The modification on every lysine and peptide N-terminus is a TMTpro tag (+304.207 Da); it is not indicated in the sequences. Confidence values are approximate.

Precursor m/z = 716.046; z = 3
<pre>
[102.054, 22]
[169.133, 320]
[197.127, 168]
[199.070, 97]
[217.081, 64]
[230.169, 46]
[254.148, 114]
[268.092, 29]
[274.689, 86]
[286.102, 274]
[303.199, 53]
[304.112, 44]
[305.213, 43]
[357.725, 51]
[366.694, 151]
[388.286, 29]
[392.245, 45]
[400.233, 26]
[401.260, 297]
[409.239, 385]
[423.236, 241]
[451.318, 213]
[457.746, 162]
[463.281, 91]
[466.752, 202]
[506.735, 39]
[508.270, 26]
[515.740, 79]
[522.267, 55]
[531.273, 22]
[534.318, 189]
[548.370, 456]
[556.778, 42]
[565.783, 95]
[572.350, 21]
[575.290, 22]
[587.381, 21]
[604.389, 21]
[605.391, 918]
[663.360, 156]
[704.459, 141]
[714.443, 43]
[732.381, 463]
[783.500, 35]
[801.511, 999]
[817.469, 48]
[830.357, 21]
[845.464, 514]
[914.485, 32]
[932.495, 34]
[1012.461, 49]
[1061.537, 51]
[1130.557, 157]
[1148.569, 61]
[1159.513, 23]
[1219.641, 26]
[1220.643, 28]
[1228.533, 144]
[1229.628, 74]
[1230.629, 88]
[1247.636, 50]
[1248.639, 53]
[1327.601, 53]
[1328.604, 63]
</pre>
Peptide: SAAES[Phospho]ISESVPVGPK [99%]
Modifications: phosphorylation on S5; Elemental formula: C78[13C]14H155N18[15N]4O33P; Monoisotopic mass: 2145.1216 Da; Explained intensity: 74%; Bonds covered: 11 of 14; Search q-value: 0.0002; Precursor neutral mass: 2145.116 Da; Order not shown by the fragments: I6-E8, S9-V10
Assigned peaks:
mz,ion
801.511,y5
605.391,y3
845.464,b6-H3PO4
732.381,b5-H3PO4
548.370,y2
169.133,int(VP-CO)
401.260,y5 2+
286.102,int(SES-H2O)
451.318,y1
534.318,b3
197.127,int(VP)
663.360,b4
1228.533,b9-H2O
704.459,y4
254.148,int(PVG)
199.070,int(SE-H2O)
463.281,b2
274.689,y2 2+
217.081,int(SE)
1328.604,b10-H2O 13C
1148.569,b9-H3PO4
1327.601,b10-H2O
1248.639,b10-H3PO4 13C
303.199,y3 2+
1061.537,b8-H3PO4
1247.636,b10-H3PO4
1012.461,b7-H2O
392.245,b1
304.112,int(SES)
305.213,tag ion
932.495,b7-H3PO4
1159.513,b8
102.054,Imm-E
587.381,y3-H2O
830.357,b5

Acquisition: Sample details: fraction: 5. Protein digestion was performed with trypsin. Note that fragmentation was by HCD.